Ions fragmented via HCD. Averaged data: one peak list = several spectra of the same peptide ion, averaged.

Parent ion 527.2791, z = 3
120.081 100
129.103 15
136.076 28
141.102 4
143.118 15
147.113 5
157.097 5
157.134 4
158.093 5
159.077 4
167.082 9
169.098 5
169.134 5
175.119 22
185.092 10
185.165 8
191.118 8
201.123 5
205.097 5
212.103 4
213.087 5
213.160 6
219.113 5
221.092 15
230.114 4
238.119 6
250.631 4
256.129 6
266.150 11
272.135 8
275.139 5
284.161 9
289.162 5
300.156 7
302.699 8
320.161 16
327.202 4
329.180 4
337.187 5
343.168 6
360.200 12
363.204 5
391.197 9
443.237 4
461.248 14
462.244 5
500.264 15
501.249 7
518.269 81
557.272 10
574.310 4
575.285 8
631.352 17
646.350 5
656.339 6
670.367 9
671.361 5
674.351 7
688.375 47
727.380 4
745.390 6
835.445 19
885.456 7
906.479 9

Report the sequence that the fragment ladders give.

The precursor at m/z 527.2791, charge 3+, has a neutral mass of 1578.815 Da.

Starting from water plus a proton (19.018), the y series reads from the C-terminus:
y1 175.119: +156.101 = R
y2 289.162: +114.043 = N
y3 360.200: +71.038 = A
y4 461.248: +101.048 = T
y5 518.269: +57.021 = G
y6 631.352: +113.083 = L/I
y7 688.375: +57.023 = G
y8 835.445: +147.070 = F
y9 906.479: +71.034 = A
Subtracting the last y ion from MH+: 673.34 = a stretch that the mass alone does not identify

b-ion series, N-terminus onward, starting at 1.007 (a proton):
b2 221.092: +220.085 = a gap (could be G + Y, in either order)
b3 320.161: +99.069 = V
b4 391.197: +71.036 = A
b6 575.285: +184.088 = a gap (could be P + S, in either order)
b7 674.351: +99.066 = V
b8 745.390: +71.039 = A

Partial sequence: <220.085>VA<184.088>VAFGLGTANR. Any L could be I.

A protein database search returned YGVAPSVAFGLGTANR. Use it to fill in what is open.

220.085 = YG (calculated 220.085)
184.088 = PS (calculated 184.085)
Peptide mass: 1578.815 Da (calculated).

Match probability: 0.99
Annotation: y1 at 175.119, y2 at 289.162, y3 at 360.200, y4 at 461.248, y5 at 518.269, y6 at 631.352, y7 at 688.375, y8 at 835.445, y9 at 906.479, b2 at 221.092, b3 at 320.161, b4 at 391.197, b6 at 575.285, b7 at 674.351, b8 at 745.390, y1-NH3 at 158.093, y2-NH3 at 272.135, y4-H2O at 443.237, y5-H2O at 500.264, y5-NH3 at 501.249, y5-H2O 2+ at 250.631, y7-H2O at 670.367, b6-H2O at 557.272, b7-H2O at 656.339, b8-H2O at 727.380, a4 at 363.204, a7 at 646.350, internal GV-CO at 129.103, internal AP-CO at 141.102, internal GV at 157.097, internal GT at 159.077, internal PS-H2O at 167.082, internal AP at 169.098, internal PS at 185.092, internal AF-CO at 191.118, internal FG at 205.097, internal GTA-H2O at 212.103, internal AF at 219.113, internal GTA at 230.114, internal APS-H2O at 238.119, internal APS at 256.129, internal PSV-H2O at 266.150, internal PSV at 284.161, internal GLGT at 329.180, F immonium at 120.081, Y immonium at 136.076, y4 isotope at 462.244, y7-H2O isotope at 671.361